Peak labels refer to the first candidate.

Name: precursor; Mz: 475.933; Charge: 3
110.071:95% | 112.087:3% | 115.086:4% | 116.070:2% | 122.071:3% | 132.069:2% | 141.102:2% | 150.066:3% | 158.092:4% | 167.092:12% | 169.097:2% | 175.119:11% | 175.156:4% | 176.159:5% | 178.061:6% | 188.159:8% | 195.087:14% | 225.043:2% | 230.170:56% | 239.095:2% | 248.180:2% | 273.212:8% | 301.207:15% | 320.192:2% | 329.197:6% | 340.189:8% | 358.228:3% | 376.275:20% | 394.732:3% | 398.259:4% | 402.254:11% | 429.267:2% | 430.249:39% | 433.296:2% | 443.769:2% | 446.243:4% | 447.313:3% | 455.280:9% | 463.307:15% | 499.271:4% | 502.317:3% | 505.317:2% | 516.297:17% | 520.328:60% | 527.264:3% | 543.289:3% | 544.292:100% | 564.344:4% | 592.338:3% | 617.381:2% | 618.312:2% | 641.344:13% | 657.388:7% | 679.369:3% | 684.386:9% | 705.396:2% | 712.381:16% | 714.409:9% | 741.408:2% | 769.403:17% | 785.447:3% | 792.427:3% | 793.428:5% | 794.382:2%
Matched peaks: y1 = 376.275; y2 = 463.307; y3 = 520.328; y4 = 657.388; y4++ = 329.197; y5 = 714.409; y6 = 785.447; b1 = 301.207; b2 = 430.249; b3 = 544.292; b4 = 641.344; b5 = 712.381; b6 = 769.403; y3-H2O = 502.317; y4-H2O++ = 320.192; b3-NH3 = 527.264; a1 = 273.212; a2 = 402.254; a3 = 516.297; a5 = 684.386; a6 = 741.408; internal PA-CO = 141.102; internal GH-CO = 167.092; internal PA = 169.097; internal GH = 195.087; Imm-H = 110.071; tag ion = 230.170
ID: (tmt)-AENPAGHGSK(tmt) (prob. 0.99)
PTMs: a TMT 6/10/11-plex tag on the N-terminus and a TMT 6/10/11-plex tag on K10
Monoisotopic mass: 1424.7778 Da
Explained intensity: 80%
Backbone bonds with an ion: 9 of 9
Residues the ladder does not order: none

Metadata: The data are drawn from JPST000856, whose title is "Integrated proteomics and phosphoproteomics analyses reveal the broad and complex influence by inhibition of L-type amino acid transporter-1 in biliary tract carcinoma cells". Species sampled: Homo sapiens. The sample: strain: KKU-213; material: biliary tract cancer cells; extract: whole proteome. Protein digestion was performed with trypsin. Spectrometer: Q Exactive.